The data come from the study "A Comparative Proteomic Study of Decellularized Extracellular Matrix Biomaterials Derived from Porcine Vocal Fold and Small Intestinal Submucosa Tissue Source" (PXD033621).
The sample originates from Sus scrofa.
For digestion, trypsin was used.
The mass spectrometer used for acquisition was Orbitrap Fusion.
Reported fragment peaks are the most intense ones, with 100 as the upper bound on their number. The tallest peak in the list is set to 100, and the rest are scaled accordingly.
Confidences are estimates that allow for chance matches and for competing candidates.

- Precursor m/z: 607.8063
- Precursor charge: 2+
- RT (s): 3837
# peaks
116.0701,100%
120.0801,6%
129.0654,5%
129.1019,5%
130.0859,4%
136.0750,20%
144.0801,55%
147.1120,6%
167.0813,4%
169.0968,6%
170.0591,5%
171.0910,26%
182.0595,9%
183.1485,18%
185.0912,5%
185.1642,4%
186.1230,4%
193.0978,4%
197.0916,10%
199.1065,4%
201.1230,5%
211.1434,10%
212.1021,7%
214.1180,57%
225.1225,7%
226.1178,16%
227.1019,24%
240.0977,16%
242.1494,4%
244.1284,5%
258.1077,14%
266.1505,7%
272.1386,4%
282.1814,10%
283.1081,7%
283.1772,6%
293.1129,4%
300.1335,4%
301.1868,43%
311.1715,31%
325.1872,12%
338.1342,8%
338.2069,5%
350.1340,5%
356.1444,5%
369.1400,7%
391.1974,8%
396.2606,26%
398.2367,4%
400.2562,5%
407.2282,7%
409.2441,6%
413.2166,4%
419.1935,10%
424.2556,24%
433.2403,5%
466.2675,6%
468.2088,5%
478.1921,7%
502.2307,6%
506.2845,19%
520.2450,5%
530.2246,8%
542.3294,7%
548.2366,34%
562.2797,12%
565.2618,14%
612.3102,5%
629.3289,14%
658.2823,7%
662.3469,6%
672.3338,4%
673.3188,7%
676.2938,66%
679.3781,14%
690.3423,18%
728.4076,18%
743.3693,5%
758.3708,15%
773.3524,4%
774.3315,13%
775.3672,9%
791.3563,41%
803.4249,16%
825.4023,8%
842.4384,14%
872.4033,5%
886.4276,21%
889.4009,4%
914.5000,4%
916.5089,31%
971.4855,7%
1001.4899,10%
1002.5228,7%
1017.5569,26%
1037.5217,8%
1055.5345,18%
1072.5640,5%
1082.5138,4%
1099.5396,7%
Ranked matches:
  VNPLPTGYEQP (confidence 99%)
Modifications: none | Monoisotopic mass: 1213.5979 Da | Share of listed intensity explained: 50%
Ions assigned:
116.0701	y1
136.0750	imm(Y)
186.1230	a2
197.0916	b2-NH3
214.1180	b2
226.1178	y2-H2O
227.1019	y2-NH3
244.1284	y2
283.1772	a3
311.1715	b3
325.1872	int(NPL)
350.1340	int(GYE)
356.1444	y3-NH3
396.2606	a4
407.2282	b4-NH3
409.2441	int(PLPT)
419.1935	int(PTGY)
424.2556	b4
466.2675	int(PLPTG)
478.1921	int(GYEQ)
548.2366	int(PTGYE)
629.3289	int(PLPTGY)
662.3469	b7-NH3
676.2938	y6-H2O
679.3781	b7
773.3524	y7-H2O
774.3315	y7-NH3
791.3563	y7
825.4023	b8-NH3
842.4384	b8
886.4276	y8-H2O
971.4855	b9
1001.4899	y9
1082.5138	b10-NH3
1099.5396	b10
Further peaks fit a co-eluting peptide: DSPSVWAAVPGK, charge 2, m/z 607.31; its peaks: y1 147.1120, y3 301.1868, y4 400.2562, y6 542.3294, y7 728.4076